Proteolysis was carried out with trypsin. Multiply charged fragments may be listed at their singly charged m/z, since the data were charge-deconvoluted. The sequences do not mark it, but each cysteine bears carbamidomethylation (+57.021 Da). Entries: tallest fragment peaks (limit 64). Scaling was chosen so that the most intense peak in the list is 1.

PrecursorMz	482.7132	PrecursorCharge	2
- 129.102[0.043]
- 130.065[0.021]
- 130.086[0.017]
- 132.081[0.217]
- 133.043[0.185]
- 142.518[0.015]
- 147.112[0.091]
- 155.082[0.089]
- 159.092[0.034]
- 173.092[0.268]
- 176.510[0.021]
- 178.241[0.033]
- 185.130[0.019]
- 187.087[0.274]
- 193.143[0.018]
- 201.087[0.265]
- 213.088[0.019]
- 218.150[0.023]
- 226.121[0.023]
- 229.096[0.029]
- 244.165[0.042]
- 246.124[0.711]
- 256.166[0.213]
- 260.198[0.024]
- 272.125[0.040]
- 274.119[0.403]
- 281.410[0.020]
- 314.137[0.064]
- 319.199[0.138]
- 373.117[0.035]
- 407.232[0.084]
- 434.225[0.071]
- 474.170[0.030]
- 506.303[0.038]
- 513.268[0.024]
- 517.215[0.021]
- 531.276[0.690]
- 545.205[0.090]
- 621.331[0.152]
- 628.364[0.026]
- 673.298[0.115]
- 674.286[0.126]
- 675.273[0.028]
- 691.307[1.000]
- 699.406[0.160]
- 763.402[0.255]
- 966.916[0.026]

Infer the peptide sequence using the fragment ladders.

Precursor record: m/z 482.7132 | charge 2+ | neutral mass 963.412 Da.

y series, C-terminal residue first, counted from water plus a proton (19.018):
y1 147.112: +128.094 = K
y2 218.150: +71.038 = A
y3 319.199: +101.049 = T
y4 434.225: +115.026 = D
y5 531.276: +97.051 = P
y6 691.307: +160.031 = C(+57.02)
The whole peptide (MH+) lies 273.11 above the last y ion, matching a gap consistent with C(+57.02) + L/I, or S + W

Partial sequence: <gap 273.11>CPDTAK.

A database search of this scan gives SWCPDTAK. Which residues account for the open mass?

SW weighs 273.111, for the gap of 273.11.
The whole peptide comes to 963.412 Da, against 963.412 measured.

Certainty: confident, 99%
Peak labels: 147.112 y1, 218.150 y2, 319.199 y3, 434.225 y4, 531.276 y5, 691.307 y6, 274.119 b2, 129.102 y1-18, 130.086 y1-17, 513.268 y5-18, 673.298 y6-18, 674.286 y6-17, 246.124 a2, 155.082 int TA-18, 173.092 int TA, 213.088 int PD, 314.137 int PDT, 373.117 int CPD, 133.043 immonium C(cam), 159.092 immonium W